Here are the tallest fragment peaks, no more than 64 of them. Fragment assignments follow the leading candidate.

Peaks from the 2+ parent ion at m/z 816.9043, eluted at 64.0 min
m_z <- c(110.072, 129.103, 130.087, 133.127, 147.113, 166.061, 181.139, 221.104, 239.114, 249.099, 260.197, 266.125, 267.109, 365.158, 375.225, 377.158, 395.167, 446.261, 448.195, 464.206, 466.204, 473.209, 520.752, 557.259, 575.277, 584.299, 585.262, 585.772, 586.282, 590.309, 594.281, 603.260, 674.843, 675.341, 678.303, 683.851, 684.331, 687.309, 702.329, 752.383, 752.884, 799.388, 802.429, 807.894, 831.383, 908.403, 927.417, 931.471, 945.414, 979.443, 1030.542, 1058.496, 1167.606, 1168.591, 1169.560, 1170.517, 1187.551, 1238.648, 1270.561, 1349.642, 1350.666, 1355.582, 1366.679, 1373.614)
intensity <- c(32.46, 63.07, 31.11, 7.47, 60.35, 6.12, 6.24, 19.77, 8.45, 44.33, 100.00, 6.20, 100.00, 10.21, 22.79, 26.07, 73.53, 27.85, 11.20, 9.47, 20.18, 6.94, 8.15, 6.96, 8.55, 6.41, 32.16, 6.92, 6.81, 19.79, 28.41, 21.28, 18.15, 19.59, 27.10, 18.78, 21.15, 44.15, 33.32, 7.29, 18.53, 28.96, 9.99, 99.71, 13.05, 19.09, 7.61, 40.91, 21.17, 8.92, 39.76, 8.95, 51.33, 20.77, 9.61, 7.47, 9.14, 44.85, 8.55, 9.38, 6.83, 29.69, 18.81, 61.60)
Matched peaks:
260.197	y2
267.109	b2
807.894	p-H2O++
395.167	b3
129.103	y1-H2O
1373.614	b12
147.113	y1
1167.606	y10
1238.648	y11
249.099	b2-H2O
687.309	b12++
931.471	y8
1030.542	y9
702.329	b6
110.072	Imm-H
585.262	b5-H2O
130.087	y1-NH3
1355.582	b12-H2O
594.281	b10++
446.261	y4
678.303	b12-H2O++
377.158	b3-H2O
375.225	y3
603.260	b5
945.414	b8
684.331	b6-H2O
466.204	b4
675.341	y12-NH3++
1366.679	y12
683.851	y12++
674.843	y12-H2O++
831.383	b7
448.195	b4-H2O
802.429	y7
464.206	b8-H2O++
1187.551	b10
1058.496	b9
239.114	a2
520.752	b9-H2O++
927.417	b8-H2O
1170.517	b10-NH3
752.383	y13++
473.209	b8++
585.772	b10-NH3++
584.299	y10++
266.125	int HQ
Candidates:
#1 EHQAHVENLEADIK (99%)
Monoisotopic mass: 1631.7903 Da
Mass error: +2.3 ppm
Matched intensity: 86%

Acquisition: The sample derives from Homo sapiens. The sample: material: cultured cells; method: SILAC triplex (light, medium, heavy), Q Exactive HCD DDA; mixed cell types: embryonic stem cells, embryonic stem cell-derived MSC, bone marrow-derived MSC; extract: cytosolic protein fraction; fraction: 2. Digestion protease: trypsin. Ion dissociation was performed by HCD.